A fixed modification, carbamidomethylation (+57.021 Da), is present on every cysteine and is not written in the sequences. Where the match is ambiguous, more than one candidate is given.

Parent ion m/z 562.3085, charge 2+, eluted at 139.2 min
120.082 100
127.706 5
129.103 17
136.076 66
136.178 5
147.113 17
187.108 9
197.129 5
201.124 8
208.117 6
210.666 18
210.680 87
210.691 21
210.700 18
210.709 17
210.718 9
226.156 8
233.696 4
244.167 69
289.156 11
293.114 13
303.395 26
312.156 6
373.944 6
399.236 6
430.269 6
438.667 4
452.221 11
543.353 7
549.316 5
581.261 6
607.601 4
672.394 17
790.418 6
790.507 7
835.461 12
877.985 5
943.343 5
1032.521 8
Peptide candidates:
* [Formyl]-LFYELSVPK - very likely, 90%
Modifications: formylation on the N-terminus
Elemental formula: C55H82N10O15
Monoisotopic mass: 1122.5961 Da
Intensity explained: 58%
Bond coverage: 6 of 8
Precursor neutral mass: 1122.602 Da
Residues the ladder does not order: L1-F2, S6-V7
Peak labels: {"120.082": "imm(F)", "129.103": "y1-H2O", "136.076": "imm(Y)", "147.113": "y1", "187.108": "int SV", "197.129": "int VP", "201.124": "int LS", "226.156": "y2-H2O", "244.167": "y2", "289.156": "b2", "293.114": "int YE", "430.269": "y4", "452.221": "b3", "543.353": "y5", "581.261": "b4", "672.394": "y6", "835.461": "y7"}

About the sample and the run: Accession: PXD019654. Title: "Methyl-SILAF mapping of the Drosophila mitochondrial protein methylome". The sample comes from Drosophila melanogaster. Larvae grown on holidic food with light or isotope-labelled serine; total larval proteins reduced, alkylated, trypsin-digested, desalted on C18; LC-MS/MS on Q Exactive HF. Proteins were subjected to digestion with trypsin. The technique used to fragment the peptides was HCD.